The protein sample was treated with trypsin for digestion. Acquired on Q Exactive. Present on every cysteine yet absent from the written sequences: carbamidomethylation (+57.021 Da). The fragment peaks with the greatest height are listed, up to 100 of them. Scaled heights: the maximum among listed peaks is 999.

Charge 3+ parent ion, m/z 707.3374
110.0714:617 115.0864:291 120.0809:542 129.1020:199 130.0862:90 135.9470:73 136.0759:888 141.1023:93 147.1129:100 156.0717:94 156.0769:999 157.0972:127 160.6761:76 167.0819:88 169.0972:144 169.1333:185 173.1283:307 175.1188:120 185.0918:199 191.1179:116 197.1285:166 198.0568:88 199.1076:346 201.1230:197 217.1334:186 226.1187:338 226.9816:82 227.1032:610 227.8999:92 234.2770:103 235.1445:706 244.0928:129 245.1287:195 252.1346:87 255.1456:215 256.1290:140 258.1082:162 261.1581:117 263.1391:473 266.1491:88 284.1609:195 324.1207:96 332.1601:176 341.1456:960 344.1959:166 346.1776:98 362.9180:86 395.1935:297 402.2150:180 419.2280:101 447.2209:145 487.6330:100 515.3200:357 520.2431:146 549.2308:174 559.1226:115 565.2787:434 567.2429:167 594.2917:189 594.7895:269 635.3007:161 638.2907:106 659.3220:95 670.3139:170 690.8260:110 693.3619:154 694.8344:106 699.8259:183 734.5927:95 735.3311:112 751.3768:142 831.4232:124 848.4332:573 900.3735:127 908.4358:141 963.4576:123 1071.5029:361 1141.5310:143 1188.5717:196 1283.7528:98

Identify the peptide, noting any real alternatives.
1) YVTSSPAPEPQDPSVYFVH, very high, 99%

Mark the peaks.
- y1, 156.0769
- y2, 255.1456
- y3, 402.2150
- y4, 565.2787
- y6, 751.3768
- y7, 848.4332
- y8, 963.4576
- y10, 1188.5717
- y10++, 594.7895
- b2, 263.1391
- b6, 635.3007
- b2-H2O, 245.1287
- b3-H2O, 346.1776
- b5-H2O, 520.2431
- a2, 235.1445
- int SPA, 256.1290
- int PAP, 266.1491
- int PSV, 284.1609
- int PQD, 341.1456
- int PAPE, 395.1935
- int PEPQD, 567.2429
- int PSVYF, 594.2917
- int PSVYFV, 693.3619
- immonium H, 110.0714
- immonium F, 120.0809
- immonium Y, 136.0759